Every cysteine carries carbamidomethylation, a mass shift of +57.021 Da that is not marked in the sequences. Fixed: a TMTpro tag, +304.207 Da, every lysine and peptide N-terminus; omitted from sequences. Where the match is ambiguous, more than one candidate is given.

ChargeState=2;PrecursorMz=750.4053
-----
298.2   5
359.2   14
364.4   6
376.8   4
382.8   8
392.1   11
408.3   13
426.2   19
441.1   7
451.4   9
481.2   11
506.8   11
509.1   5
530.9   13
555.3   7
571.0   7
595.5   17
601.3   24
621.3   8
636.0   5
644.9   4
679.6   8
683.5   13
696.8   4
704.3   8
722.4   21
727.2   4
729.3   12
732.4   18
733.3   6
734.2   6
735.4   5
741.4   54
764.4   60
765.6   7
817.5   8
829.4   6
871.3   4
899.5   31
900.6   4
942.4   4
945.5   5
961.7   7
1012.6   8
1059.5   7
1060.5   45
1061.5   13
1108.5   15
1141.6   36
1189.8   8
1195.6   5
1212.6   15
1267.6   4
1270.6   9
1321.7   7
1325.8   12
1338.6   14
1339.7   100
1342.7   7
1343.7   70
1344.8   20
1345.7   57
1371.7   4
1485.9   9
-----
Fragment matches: 359.2 y3 +ALR | 601.3 y5 +LE | 817.5 y7 +SE | 945.5 y8 +Q | 1108.5 y9 +Y | 392.1 b1 +S | 555.3 b2 +Y | 683.5 b3 +Q | 899.5 b5 +SE | 1012.6 b6 +L | 1141.6 b7 +E | 1212.6 b8 +A | 1325.8 b9 +L | 1195.6 b8-NH3 | 364.4 a1 | 871.3 a5 | 741.4 precursor-H2O++ | 900.6 b5 13C
Assignment: SYQSELEALR
Probability: 99%
Modifications: only the fixed ones; Chemical formula: C59[13C]7H107N15[15N]2O22; Bond coverage: 8 of 9; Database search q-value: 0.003; Organism: Mus musculus; Order taken from the database: S4-E5

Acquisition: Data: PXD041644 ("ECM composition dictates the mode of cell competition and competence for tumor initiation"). Organism: Mus musculus. Sample conditions: material: dermis. Protein cleavage by trypsin. Setup: Orbitrap Fusion Lumos, CID. Low-resolution MS/MS; allow 0.5 m/z on fragment masses.